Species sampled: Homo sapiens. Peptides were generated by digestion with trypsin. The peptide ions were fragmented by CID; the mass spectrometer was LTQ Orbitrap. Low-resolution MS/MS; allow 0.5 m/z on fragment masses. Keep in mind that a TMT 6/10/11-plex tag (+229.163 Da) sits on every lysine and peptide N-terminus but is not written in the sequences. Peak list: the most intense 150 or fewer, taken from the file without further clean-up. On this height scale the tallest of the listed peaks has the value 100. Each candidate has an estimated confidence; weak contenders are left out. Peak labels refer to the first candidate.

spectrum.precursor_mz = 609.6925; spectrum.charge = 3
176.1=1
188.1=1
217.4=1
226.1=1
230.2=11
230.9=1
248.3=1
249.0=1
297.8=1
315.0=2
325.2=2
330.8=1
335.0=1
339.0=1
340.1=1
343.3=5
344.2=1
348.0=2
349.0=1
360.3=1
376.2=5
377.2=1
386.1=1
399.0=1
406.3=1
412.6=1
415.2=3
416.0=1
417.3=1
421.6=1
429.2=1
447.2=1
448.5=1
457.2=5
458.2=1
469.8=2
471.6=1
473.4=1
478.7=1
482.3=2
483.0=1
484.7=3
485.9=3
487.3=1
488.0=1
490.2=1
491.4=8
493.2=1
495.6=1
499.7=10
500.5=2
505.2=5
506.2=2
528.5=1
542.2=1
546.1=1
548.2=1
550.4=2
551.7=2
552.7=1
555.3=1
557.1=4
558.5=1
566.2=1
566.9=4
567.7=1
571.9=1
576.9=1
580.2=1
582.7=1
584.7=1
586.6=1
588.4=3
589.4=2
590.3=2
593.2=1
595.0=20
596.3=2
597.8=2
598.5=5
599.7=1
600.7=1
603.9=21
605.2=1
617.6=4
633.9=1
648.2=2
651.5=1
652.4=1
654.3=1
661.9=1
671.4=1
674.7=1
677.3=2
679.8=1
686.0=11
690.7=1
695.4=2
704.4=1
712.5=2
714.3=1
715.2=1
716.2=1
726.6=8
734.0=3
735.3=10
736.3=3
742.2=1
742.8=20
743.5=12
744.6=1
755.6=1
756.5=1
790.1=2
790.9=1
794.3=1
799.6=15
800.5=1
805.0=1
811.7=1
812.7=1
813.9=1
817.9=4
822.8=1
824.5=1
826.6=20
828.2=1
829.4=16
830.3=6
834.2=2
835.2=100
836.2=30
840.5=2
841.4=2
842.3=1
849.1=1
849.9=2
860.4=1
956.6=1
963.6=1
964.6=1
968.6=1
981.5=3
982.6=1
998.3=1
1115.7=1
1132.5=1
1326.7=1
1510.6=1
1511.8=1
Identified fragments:
b1 343.3
y1 376.2
y1 13C 377.2
y5++ 415.2
b2 457.2
b2 13C 458.2
b6++ 499.7
y2 505.2
y2 13C 506.2
y7++ 566.9
y8++ 617.6
y9++ 686.0
b10++ 726.6
y10-H2O++ 734.0
y10++ 742.8
y5 829.4
y5 13C 830.3
b6-NH3 981.5
b6-NH3 13C 982.6
Best match: INHTFRPQVEK
Certainty: firm, 99%
Calculated monoisotopic mass: 1826.0568 Da
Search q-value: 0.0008
Species: Homo sapiens